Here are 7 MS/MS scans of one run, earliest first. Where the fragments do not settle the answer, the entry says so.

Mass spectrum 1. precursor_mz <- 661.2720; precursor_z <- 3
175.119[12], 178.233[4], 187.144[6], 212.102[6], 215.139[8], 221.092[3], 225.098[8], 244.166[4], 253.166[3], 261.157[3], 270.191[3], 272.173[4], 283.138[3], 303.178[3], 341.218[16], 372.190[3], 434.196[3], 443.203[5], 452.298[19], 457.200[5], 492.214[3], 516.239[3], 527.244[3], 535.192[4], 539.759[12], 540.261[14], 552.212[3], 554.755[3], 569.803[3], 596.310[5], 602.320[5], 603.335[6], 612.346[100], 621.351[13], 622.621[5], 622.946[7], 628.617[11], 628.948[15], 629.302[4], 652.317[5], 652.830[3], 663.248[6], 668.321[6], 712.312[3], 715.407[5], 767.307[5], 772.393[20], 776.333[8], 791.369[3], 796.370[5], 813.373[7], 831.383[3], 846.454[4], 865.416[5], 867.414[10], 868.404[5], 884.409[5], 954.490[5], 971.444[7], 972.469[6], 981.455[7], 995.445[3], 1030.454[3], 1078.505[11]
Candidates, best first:
1) [Gln->pyro-Glu]-QGGGDHQIHSAS[Phospho]DDEIPR (0.70)
2) [Gln->pyro-Glu]-QGGGDHQIHS[Phospho]ASDDEIPR (0.15)
The doubt is over which residue is modified.
Fragment ions for the first candidate:
175.119[12] y_1, 178.233[4] none, 187.144[6] none, 212.102[6] none, 215.139[8] none, 221.092[3] none, 225.098[8] none, 244.166[4] none, 253.166[3] none, 261.157[3] none, 270.191[3] none, 272.173[4] y_2, 283.138[3] none, 303.178[3] none, 341.218[16] none, 372.190[3] none, 434.196[3] none, 443.203[5] none, 452.298[19] none, 457.200[5] b_9^2, 492.214[3] none, 516.239[3] none, 527.244[3] none, 535.192[4] b_6, 539.759[12] none, 540.261[14] none, 552.212[3] none, 554.755[3] y_10-98^2, 569.803[3] none, 596.310[5] none, 602.320[5] none, 603.335[6] none, 612.346[100] none, 621.351[13] none, 622.621[5] none, 622.946[7] none, 628.617[11] p-98^3, 628.948[15] p-98^3 M+1, 629.302[4] none, 652.317[5] none, 652.830[3] none, 663.248[6] b_7, 668.321[6] none, 712.312[3] none, 715.407[5] none, 767.307[5] none, 772.393[20] none, 776.333[8] b_8, 791.369[3] none, 796.370[5] none, 813.373[7] y_7-98, 831.383[3] none, 846.454[4] none, 865.416[5] none, 867.414[10] none, 868.404[5] none, 884.409[5] y_8-98, 954.490[5] none, 971.444[7] y_9-98, 972.469[6] none, 981.455[7] none, 995.445[3] none, 1030.454[3] none, 1078.505[11] none

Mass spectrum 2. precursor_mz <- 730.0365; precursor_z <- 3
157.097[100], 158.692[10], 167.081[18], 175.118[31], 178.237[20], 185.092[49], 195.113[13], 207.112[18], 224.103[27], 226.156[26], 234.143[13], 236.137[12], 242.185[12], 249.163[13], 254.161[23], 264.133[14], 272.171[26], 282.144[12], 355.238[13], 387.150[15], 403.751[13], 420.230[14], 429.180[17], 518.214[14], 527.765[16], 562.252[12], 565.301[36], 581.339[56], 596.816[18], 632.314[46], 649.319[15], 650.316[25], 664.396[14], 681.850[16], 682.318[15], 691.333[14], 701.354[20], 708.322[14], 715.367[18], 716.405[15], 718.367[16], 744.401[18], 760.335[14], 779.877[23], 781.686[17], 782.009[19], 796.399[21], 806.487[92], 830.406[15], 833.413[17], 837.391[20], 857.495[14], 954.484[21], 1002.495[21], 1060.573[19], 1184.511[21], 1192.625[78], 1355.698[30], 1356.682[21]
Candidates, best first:
1) SPPSYSTLYPSSDPKPSHLK (0.90)
Fragment ions:
157.097[100] a_2, 158.692[10] none, 167.081[18] b_2-18, 175.118[31] none, 178.237[20] none, 185.092[49] b_2, 195.113[13] none, 207.112[18] none, 224.103[27] none, 226.156[26] none, 234.143[13] none, 236.137[12] none, 242.185[12] y_2-18, 249.163[13] none, 254.161[23] none, 264.133[14] b_3-18, 272.171[26] none, 282.144[12] b_3, 355.238[13] none, 387.150[15] internal PSSD, 403.751[13] y_7^2, 420.230[14] none, 429.180[17] none, 518.214[14] none, 527.765[16] none, 562.252[12] none, 565.301[36] none, 581.339[56] y_5, 596.816[18] y_11^2, 632.314[46] none, 649.319[15] internal PSYSTL, 650.316[25] none, 664.396[14] none, 681.850[16] none, 682.318[15] none, 691.333[14] none, 701.354[20] none, 708.322[14] none, 715.367[18] none, 716.405[15] none, 718.367[16] none, 744.401[18] none, 760.335[14] none, 779.877[23] none, 781.686[17] none, 782.009[19] none, 796.399[21] none, 806.487[92] y_7, 830.406[15] none, 833.413[17] b_8, 837.391[20] none, 857.495[14] none, 954.484[21] none, 1002.495[21] y_18^2, 1060.573[19] none, 1184.511[21] none, 1192.625[78] y_11, 1355.698[30] y_12, 1356.682[21] none

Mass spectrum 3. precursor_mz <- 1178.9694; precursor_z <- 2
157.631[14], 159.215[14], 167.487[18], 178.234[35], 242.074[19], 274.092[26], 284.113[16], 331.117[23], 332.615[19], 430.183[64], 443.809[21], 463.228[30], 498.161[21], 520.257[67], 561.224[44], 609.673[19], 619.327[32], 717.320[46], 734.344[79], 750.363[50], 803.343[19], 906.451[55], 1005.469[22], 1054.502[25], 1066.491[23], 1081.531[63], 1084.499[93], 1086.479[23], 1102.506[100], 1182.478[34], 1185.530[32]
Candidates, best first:
1) GSDYSWSYQT[Phospho]PPSSPSSSNSR (0.45)
2) GSDYSWSYQTPPSS[Phospho]PSSSNSR (0.30)
3) GSDYSWSYQTPPS[Phospho]SPSSSNSR (0.05)
The doubt is over which residue is modified.
Fragment ions for the first candidate:
157.631[14] none, 159.215[14] none, 167.487[18] none, 178.234[35] none, 242.074[19] b_3-18, 274.092[26] none, 284.113[16] none, 331.117[23] none, 332.615[19] none, 430.183[64] none, 443.809[21] none, 463.228[30] y_4, 498.161[21] none, 520.257[67] none, 561.224[44] none, 609.673[19] none, 619.327[32] none, 717.320[46] y_7-17, 734.344[79] y_7, 750.363[50] none, 803.343[19] none, 906.451[55] none, 1005.469[22] y_10, 1054.502[25] none, 1066.491[23] none, 1081.531[63] none, 1084.499[93] y_11-18, 1086.479[23] none, 1102.506[100] y_11, 1182.478[34] none, 1185.530[32] y_12-98

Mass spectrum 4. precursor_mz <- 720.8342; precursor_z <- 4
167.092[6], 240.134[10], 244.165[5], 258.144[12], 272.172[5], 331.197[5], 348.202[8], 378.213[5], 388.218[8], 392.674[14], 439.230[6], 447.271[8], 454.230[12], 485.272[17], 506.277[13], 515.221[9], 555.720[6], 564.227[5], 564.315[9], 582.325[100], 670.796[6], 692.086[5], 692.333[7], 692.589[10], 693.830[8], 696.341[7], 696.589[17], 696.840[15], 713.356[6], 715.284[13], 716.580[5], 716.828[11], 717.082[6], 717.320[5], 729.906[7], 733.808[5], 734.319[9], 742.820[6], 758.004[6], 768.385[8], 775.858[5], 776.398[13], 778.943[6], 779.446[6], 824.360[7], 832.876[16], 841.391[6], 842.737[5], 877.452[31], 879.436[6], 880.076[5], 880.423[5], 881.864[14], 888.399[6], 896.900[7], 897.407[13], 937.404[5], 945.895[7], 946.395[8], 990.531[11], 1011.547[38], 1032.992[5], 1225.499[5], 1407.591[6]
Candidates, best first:
1) KESLS[Phospho]ESRDLDGSYDQLTGHPPGPSK (0.30)
2) KES[Phospho]LSESRDLDGSYDQLTGHPPGPSK (0.30)
3) KESLSES[Phospho]RDLDGSYDQLTGHPPGPSK (0.25)
4) KESLSESRDLDGS[Phospho]YDQLTGHPPGPSK (0.05)
The doubt is over which residue is modified.
Fragment ions for the first candidate:
167.092[6] none, 240.134[10] b_2-18, 244.165[5] none, 258.144[12] b_2, 272.172[5] none, 331.197[5] y_3, 348.202[8] none, 378.213[5] none, 388.218[8] y_4, 392.674[14] none, 439.230[6] y_9^2, 447.271[8] none, 454.230[12] none, 485.272[17] y_5, 506.277[13] none, 515.221[9] none, 555.720[6] none, 564.227[5] none, 564.315[9] y_6-18, 582.325[100] y_6, 670.796[6] b_11^2, 692.086[5] none, 692.333[7] none, 692.589[10] none, 693.830[8] b_13-98^2, 696.341[7] p-98^4, 696.589[17] p-98^4 M+1, 696.840[15] p-98^4 M+2, 713.356[6] none, 715.284[13] none, 716.580[5] p-17^4, 716.828[11] p-17^4 M+1, 717.082[6] p-17^4 M+2, 717.320[5] none, 729.906[7] none, 733.808[5] b_13-18^2, 734.319[9] none, 742.820[6] b_13^2, 758.004[6] none, 768.385[8] none, 775.858[5] none, 776.398[13] y_8, 778.943[6] none, 779.446[6] none, 824.360[7] b_14^2, 832.876[16] b_15-98^2, 841.391[6] none, 842.737[5] none, 877.452[31] y_9, 879.436[6] none, 880.076[5] none, 880.423[5] none, 881.864[14] b_15^2, 888.399[6] none, 896.900[7] b_16-98^2, 897.407[13] b_16-98^2 M+1, 937.404[5] none, 945.895[7] b_16^2, 946.395[8] b_16^2 M+1, 990.531[11] y_10, 1011.547[38] none, 1032.992[5] none, 1225.499[5] none, 1407.591[6] none

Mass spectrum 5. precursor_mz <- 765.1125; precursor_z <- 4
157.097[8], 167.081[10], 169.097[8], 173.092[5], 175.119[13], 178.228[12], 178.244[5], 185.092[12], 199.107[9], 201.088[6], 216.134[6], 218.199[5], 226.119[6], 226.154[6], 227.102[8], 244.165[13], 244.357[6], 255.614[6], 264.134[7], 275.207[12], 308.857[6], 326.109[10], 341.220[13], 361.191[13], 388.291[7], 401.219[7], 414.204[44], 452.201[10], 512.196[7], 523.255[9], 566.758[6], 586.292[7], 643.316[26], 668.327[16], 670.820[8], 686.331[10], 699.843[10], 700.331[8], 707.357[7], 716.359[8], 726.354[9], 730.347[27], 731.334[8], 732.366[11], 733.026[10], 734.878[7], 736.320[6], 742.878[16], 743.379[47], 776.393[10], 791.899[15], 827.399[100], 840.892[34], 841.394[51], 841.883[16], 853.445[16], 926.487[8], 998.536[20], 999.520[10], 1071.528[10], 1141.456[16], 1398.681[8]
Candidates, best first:
1) SSGNPS[Phospho]PPALGEGPRPVPPPC[Carbamidomethyl]VPSGGGAPER (0.60)
2) SS[Phospho]GNPSPPALGEGPRPVPPPC[Carbamidomethyl]VPSGGGAPER (0.15)
3) S[Phospho]SGNPSPPALGEGPRPVPPPC[Carbamidomethyl]VPSGGGAPER (0.10)
The doubt is over which residue is modified.
Fragment ions for the first candidate:
157.097[8] none, 167.081[10] none, 169.097[8] none, 173.092[5] none, 175.119[13] y_1, 178.228[12] none, 178.244[5] none, 185.092[12] none, 199.107[9] none, 201.088[6] none, 216.134[6] none, 218.199[5] none, 226.119[6] internal GAP, 226.154[6] none, 227.102[8] none, 244.165[13] none, 244.357[6] none, 255.614[6] none, 264.134[7] none, 275.207[12] none, 308.857[6] none, 326.109[10] none, 341.220[13] none, 361.191[13] none, 388.291[7] none, 401.219[7] y_3, 414.204[44] y_9^2, 452.201[10] none, 512.196[7] none, 523.255[9] none, 566.758[6] none, 586.292[7] y_6, 643.316[26] y_7, 668.327[16] none, 670.820[8] none, 686.331[10] none, 699.843[10] none, 700.331[8] none, 707.357[7] none, 716.359[8] none, 726.354[9] none, 730.347[27] y_8, 731.334[8] none, 732.366[11] none, 733.026[10] none, 734.878[7] none, 736.320[6] none, 742.878[16] none, 743.379[47] none, 776.393[10] none, 791.899[15] b_17-98^2, 827.399[100] y_9, 840.892[34] b_17^2, 841.394[51] b_17^2 M+1, 841.883[16] none, 853.445[16] none, 926.487[8] none, 998.536[20] none, 999.520[10] none, 1071.528[10] none, 1141.456[16] none, 1398.681[8] none

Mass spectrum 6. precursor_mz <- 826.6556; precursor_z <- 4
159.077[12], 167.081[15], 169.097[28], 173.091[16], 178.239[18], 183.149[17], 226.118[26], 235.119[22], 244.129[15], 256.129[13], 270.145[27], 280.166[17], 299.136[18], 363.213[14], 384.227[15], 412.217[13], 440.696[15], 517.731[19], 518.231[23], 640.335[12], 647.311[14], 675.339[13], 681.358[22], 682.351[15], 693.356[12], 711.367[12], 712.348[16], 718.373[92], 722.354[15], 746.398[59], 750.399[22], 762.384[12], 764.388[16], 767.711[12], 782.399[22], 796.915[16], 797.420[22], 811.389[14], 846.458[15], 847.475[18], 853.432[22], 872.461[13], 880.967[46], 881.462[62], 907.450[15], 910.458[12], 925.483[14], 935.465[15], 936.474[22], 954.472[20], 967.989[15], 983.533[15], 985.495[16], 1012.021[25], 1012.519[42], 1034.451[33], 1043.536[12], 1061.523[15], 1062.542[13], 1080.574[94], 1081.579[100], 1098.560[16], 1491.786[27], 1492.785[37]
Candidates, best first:
1) TAS[Phospho]PLSTAAATMVSSSPATPSNIPHKPSQSTAK (0.55)
2) TASPLS[Phospho]TAAATMVSSSPATPSNIPHKPSQSTAK (0.20)
3) TASPLST[Phospho]AAATMVSSSPATPSNIPHKPSQSTAK (0.05)
The doubt is over which residue is modified.
Fragment ions for the first candidate:
159.077[12] none, 167.081[15] none, 169.097[28] none, 173.091[16] b_2, 178.239[18] none, 183.149[17] none, 226.118[26] internal TAA-18, 235.119[22] none, 244.129[15] internal TAA, 256.129[13] internal SPA, 270.145[27] internal PAT, 280.166[17] none, 299.136[18] internal PSN, 363.213[14] internal PHK, 384.227[15] none, 412.217[13] internal PSNI, 440.696[15] none, 517.731[19] none, 518.231[23] none, 640.335[12] b_7-98, 647.311[14] none, 675.339[13] none, 681.358[22] none, 682.351[15] none, 693.356[12] none, 711.367[12] b_8-98, 712.348[16] none, 718.373[92] y_7, 722.354[15] none, 746.398[59] y_14^2, 750.399[22] none, 762.384[12] none, 764.388[16] none, 767.711[12] none, 782.399[22] b_9-98, 796.915[16] y_15^2, 797.420[22] y_15^2 M+1, 811.389[14] none, 846.458[15] y_8, 847.475[18] none, 853.432[22] b_10-98, 872.461[13] y_17-17^2, 880.967[46] y_17^2, 881.462[62] y_17^2 M+1, 907.450[15] none, 910.458[12] none, 925.483[14] none, 935.465[15] none, 936.474[22] none, 954.472[20] b_11-98, 967.989[15] y_19^2, 983.533[15] y_9, 985.495[16] none, 1012.021[25] none, 1012.519[42] none, 1034.451[33] b_11-18, 1043.536[12] none, 1061.523[15] none, 1062.542[13] none, 1080.574[94] y_10, 1081.579[100] y_10 M+1, 1098.560[16] none, 1491.786[27] y_14, 1492.785[37] y_14 M+1

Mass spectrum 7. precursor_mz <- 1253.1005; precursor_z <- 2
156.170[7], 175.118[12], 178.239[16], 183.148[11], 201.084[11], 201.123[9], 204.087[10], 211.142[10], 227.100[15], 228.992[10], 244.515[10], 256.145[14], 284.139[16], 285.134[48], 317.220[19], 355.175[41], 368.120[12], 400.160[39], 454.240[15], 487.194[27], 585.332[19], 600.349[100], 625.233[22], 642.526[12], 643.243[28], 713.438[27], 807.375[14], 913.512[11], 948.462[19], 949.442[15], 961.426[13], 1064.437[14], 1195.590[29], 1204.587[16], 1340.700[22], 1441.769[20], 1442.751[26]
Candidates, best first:
1) FHDSSS[Phospho]PLLTSGPSVAELPWAVK (0.75)
2) FHDSS[Phospho]SPLLTSGPSVAELPWAVK (0.15)
The doubt is over which residue is modified.
Fragment ions for the first candidate:
156.170[7] none, 175.118[12] none, 178.239[16] none, 183.148[11] internal PL-28, 201.084[11] none, 201.123[9] none, 204.087[10] none, 211.142[10] internal PL, 227.100[15] none, 228.992[10] none, 244.515[10] none, 256.145[14] internal PW-28, 284.139[16] internal PW, 285.134[48] b_2, 317.220[19] y_3, 355.175[41] internal PWA, 368.120[12] none, 400.160[39] b_3, 454.240[15] none, 487.194[27] b_4, 585.332[19] none, 600.349[100] y_5, 625.233[22] none, 642.526[12] none, 643.243[28] b_6-98, 713.438[27] y_6, 807.375[14] none, 913.512[11] y_8, 948.462[19] none, 949.442[15] none, 961.426[13] none, 1064.437[14] b_9, 1195.590[29] none, 1204.587[16] none, 1340.700[22] none, 1441.769[20] y_14, 1442.751[26] none

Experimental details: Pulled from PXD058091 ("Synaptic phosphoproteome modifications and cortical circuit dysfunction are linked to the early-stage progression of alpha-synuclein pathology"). The sample originates from Mus musculus. Mice were injected in the cortex or striatum with mouse alpha-synuclein preformed fibrils (PFFs) or monomeric alpha-synuclein as control to model early synucleinopathy. Phosphoproteomics of sensorimotor cortex homogenates 3 months post-injection compares PFF- versus monomer-injected animals for each injection site. Experimental condition: strain: C57; material: sensorimotor cortex homogenate; treatment: alpha-synuclein preformed fibrils; time: 3 months post-injection; extract: phosphopeptide enrichment (PolyMAC). Digestion of the proteins employed trypsin. The instrument was Orbitrap Fusion Lumos, and the fragmentation method was HCD.